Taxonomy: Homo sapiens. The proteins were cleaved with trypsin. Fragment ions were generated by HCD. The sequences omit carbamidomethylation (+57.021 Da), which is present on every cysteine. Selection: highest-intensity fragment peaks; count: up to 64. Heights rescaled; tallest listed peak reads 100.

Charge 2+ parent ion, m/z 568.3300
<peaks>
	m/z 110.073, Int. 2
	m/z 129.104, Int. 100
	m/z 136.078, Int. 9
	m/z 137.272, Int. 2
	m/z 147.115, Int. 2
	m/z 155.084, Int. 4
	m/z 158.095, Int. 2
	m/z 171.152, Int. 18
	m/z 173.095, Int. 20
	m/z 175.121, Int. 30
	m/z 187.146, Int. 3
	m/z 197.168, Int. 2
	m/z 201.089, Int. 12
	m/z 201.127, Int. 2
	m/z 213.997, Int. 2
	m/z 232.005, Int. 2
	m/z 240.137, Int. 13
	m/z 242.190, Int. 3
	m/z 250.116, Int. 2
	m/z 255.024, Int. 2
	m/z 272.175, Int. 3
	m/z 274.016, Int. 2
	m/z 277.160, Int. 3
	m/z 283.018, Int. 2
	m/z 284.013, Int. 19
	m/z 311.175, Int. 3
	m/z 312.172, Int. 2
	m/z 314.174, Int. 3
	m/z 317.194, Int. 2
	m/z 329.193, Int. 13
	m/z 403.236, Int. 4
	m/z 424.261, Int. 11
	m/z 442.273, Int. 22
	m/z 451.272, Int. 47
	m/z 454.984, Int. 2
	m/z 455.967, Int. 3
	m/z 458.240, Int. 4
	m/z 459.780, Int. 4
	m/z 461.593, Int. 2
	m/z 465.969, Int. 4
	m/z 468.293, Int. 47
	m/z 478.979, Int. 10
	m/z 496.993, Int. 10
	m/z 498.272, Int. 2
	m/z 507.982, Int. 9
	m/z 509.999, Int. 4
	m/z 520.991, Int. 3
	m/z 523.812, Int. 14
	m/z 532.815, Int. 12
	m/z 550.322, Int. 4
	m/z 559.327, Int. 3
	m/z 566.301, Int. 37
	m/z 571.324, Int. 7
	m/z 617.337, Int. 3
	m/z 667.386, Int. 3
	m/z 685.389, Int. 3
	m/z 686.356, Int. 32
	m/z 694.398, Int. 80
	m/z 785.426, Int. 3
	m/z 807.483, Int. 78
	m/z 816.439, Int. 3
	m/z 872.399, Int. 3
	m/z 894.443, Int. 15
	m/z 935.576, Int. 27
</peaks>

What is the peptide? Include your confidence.
AEKLKDYLR
Assignment confidence: confident

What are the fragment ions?
ion	m/z
imm. Y	136.078
y1-NH3	158.095
a2	173.095
y1	175.121
b2	201.089
internal KL	242.190
internal YL	277.160
b3-H2O	311.175
b4-H2O	424.261
b4	442.273
y3	451.272
y7-NH3^2	459.780
y7^2	468.293
y8-H2O^2	523.812
y8^2	532.815
p-H2O^2	559.327
y4	566.301
b6-H2O	667.386
y5	694.398
y6	807.483
y7	935.576